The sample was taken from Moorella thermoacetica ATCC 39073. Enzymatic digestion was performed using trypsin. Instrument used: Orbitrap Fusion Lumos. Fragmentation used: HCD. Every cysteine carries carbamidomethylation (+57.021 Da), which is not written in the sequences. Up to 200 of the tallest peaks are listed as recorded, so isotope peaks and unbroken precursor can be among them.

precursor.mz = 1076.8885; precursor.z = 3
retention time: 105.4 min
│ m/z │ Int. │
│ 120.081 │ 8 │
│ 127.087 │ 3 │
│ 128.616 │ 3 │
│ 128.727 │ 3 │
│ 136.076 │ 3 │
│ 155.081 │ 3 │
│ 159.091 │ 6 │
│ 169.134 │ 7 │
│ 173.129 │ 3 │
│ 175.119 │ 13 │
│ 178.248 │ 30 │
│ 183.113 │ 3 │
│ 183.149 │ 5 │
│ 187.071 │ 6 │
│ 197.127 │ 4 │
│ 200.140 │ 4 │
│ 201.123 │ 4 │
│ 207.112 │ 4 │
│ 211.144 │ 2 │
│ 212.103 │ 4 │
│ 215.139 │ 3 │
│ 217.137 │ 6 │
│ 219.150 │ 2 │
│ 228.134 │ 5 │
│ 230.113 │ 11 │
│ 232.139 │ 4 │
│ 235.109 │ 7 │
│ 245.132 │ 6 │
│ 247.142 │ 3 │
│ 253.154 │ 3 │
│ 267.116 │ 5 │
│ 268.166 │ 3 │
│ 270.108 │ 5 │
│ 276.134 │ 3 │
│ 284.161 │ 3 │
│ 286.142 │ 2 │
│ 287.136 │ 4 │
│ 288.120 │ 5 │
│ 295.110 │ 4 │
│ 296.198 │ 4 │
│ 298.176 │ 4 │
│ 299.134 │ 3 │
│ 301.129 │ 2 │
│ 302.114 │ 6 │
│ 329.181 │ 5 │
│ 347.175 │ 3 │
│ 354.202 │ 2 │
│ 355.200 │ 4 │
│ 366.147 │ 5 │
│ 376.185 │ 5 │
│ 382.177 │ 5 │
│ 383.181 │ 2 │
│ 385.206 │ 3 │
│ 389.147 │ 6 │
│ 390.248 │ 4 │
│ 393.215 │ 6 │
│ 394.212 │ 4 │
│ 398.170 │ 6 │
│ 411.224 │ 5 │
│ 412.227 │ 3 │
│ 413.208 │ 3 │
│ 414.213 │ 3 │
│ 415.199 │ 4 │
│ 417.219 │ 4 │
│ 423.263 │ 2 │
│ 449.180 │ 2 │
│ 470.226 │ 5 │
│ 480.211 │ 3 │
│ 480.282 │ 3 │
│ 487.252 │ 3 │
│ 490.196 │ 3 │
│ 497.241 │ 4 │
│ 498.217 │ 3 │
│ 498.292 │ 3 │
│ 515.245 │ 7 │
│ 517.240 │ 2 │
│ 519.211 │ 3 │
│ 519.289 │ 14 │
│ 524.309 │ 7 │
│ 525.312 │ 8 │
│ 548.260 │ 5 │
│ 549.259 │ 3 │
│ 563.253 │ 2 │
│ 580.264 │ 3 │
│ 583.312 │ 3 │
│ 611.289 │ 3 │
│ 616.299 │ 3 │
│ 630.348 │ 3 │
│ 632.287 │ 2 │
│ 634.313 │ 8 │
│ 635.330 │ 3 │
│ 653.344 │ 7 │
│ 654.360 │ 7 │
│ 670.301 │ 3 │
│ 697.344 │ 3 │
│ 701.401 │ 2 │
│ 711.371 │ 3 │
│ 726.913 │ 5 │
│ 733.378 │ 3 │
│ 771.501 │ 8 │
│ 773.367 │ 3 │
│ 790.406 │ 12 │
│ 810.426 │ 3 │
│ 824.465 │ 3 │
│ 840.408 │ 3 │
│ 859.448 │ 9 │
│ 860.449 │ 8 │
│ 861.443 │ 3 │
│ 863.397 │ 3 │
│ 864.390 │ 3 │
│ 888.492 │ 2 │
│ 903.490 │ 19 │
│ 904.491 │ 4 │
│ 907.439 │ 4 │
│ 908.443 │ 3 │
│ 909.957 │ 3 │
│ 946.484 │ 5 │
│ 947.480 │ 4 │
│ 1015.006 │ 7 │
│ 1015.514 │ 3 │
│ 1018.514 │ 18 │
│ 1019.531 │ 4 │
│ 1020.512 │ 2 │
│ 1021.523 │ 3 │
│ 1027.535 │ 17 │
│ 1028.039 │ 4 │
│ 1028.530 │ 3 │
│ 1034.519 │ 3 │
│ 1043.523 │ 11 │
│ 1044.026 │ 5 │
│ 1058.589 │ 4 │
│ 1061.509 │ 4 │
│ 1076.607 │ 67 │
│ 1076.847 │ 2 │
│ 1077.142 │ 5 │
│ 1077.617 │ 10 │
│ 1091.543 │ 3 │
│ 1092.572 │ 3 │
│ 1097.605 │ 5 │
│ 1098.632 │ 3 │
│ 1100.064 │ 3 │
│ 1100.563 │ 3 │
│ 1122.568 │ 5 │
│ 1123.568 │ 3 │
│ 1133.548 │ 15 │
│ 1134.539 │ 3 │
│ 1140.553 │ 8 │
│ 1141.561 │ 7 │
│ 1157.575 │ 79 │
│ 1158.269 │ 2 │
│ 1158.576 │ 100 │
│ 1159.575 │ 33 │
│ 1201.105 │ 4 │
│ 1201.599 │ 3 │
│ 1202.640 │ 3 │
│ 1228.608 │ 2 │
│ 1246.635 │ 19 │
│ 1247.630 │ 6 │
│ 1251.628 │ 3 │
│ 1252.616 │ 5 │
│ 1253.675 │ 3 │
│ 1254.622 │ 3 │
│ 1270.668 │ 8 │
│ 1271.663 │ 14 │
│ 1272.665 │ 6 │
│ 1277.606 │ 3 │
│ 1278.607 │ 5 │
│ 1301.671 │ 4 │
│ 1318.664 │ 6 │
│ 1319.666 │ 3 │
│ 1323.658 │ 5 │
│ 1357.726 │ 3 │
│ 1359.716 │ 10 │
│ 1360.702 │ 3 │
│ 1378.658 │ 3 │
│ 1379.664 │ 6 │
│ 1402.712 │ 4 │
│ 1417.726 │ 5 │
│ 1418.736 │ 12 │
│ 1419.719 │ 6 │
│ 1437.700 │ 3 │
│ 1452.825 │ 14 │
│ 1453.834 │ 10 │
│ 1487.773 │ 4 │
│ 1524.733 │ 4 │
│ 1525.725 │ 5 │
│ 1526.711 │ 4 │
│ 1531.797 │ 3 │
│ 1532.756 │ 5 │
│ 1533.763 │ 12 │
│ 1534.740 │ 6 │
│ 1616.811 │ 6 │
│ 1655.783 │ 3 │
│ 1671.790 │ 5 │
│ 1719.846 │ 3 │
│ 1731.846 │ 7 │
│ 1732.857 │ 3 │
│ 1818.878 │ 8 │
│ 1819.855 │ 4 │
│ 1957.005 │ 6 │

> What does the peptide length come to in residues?
30 residues.

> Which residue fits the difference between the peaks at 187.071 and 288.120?
The gap equals 101.049 and corresponds to threonine (T), which has a residue mass of 101.048.

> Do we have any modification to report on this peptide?
No reportable modification.

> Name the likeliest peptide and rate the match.
GETQVLTVTTLGPISDEQILDDLGVDESKR
Confidence: confident, 99%

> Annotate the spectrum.
y1 = 175.119; y3 = 390.248; y4 = 519.289; y5 = 634.313; y6 = 733.378; y7 = 790.406; y8 = 903.490; y9 = 1018.514; y10 = 1133.548; y11 = 1246.635; y12 = 1359.716; y13 = 1487.773; y14 = 1616.811; y15 = 1731.846; y16 = 1818.878; y18++ = 1015.006; y19++ = 1043.523; y20++ = 1100.064; y22++ = 1201.105; y25++ = 1357.726; b2 = 187.071; b3 = 288.120; b5 = 515.245; y5-H2O = 616.299; y11-H2O = 1228.608; y19-H2O++ = 1034.519; y20-NH3++ = 1091.543; b3-H2O = 270.108; b4-H2O = 398.170; b5-H2O = 497.241; b5-NH3 = 498.217; b7-H2O = 711.371; b8-H2O = 810.426; a5 = 487.252; LGP internal = 268.166; DLG internal = 286.142; PIS internal = 298.176; TQV internal = 329.181; GPIS internal = 355.200; DLGV internal = 385.206; PISDEQ internal = 670.301; y8 M+1 = 904.491; y18++ M+1 = 1015.514; y19++ M+1 = 1044.026; y20++ M+1 = 1100.563; y22++ M+1 = 1201.599; y11 M+1 = 1247.630; y15 M+1 = 1732.857

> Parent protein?
Polyribonucleotide nucleotidyltransferase (pnp, Q2RJL9), residues 362 to 391; it is shared, with other genes numbering 1.

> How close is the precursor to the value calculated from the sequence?
The m/z should be 1076.8876 in theory, so the error is +0.9 ppm.